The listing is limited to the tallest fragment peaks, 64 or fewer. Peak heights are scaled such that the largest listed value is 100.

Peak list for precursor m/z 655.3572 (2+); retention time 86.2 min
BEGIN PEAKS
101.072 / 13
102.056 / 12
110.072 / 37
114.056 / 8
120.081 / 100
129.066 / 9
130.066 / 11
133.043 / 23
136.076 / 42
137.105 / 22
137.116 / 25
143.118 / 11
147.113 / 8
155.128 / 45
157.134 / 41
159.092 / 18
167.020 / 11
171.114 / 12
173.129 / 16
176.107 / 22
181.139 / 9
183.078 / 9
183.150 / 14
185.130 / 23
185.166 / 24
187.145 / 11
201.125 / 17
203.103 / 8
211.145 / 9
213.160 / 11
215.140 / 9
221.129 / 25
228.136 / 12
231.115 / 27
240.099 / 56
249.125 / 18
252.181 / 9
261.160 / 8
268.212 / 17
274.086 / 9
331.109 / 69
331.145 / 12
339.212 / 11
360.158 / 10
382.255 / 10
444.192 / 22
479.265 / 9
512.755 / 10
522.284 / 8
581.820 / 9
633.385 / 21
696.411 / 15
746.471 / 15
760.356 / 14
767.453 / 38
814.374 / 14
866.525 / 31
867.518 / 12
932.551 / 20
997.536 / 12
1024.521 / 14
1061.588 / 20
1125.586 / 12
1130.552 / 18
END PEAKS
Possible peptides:
  FTEWLHEVLK(+8) 0.99
Modifications: a heavy SILAC label on K10
Formula: C57[13C]6H92N12[15N]2O16
Monoisotopic mass: 1308.6958 Da
Precursor error: +3.1 ppm
Bond coverage: 7 of 9
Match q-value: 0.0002
Protein's organism: Homo sapiens
Precursor neutral mass: 1308.700 Da
Residues the ladder does not order: H6-V8
Marked peaks: 155.128: y1 | 268.212: y2 | 633.385: y5 | 746.471: y6 | 932.551: y7 | 1061.588: y8 | 581.820: y9 2+ | 249.125: b2 | 137.116: y1-H2O | 231.115: b2-H2O | 360.158: b3-H2O | 512.755: b8-H2O 2+ | 221.129: a2 | 479.265: LHEV internal | 102.056: imm(E) | 110.072: imm(H) | 120.081: imm(F) | 159.092: imm(W)

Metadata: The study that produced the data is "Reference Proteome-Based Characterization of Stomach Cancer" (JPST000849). The sample derives from Homo sapiens. Sample conditions: strain: SNU-16; material: cells; health: stomach cancer; fraction: fraction 6. The digesting enzyme was trypsin. The measurements used Q Exactive as the mass spectrometer and HCD for fragmentation.